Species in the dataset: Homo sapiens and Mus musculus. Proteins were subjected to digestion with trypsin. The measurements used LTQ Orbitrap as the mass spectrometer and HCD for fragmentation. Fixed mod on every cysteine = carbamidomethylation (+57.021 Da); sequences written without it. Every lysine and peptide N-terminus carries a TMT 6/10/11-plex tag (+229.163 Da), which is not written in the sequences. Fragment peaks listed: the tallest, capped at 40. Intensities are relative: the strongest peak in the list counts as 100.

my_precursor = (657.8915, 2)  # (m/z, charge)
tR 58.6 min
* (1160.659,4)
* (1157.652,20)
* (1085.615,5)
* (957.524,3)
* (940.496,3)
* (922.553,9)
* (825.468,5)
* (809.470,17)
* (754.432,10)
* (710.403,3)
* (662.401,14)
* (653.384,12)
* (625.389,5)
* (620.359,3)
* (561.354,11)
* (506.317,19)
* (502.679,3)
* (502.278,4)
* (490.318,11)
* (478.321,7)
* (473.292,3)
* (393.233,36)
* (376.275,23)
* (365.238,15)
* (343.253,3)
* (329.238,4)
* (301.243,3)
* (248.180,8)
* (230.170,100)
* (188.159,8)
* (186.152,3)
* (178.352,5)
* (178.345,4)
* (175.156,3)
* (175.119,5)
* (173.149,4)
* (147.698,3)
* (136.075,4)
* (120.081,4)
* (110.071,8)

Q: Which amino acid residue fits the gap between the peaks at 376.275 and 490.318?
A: Gap of 114.043 observed, consistent with residue mass 114.043 for asparagine (N).

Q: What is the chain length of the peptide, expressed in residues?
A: The peptide is 7 residues long.

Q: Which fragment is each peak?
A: 376.28: y1 +K | 490.32: y2 +N | 561.35: y3 +A | 662.40: y4 +T | 809.47: y5 +F | 922.55: y6 +I | 393.23: b1 +Y | 506.32: b2 +I | 653.38: b3 +F | 754.43: b4 +T | 825.47: b5 +A | 473.29: y2-NH3 | 365.24: a1 | 478.32: a2 | 625.39: a3 | 120.08: imm. F | 136.08: imm. Y | 230.17: whole tag

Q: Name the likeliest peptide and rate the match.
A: YIFTANK (99%)

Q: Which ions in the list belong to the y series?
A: y1, y2, y3, y4, y5 and y6.

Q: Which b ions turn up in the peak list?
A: b1, b2, b3, b4 and b5.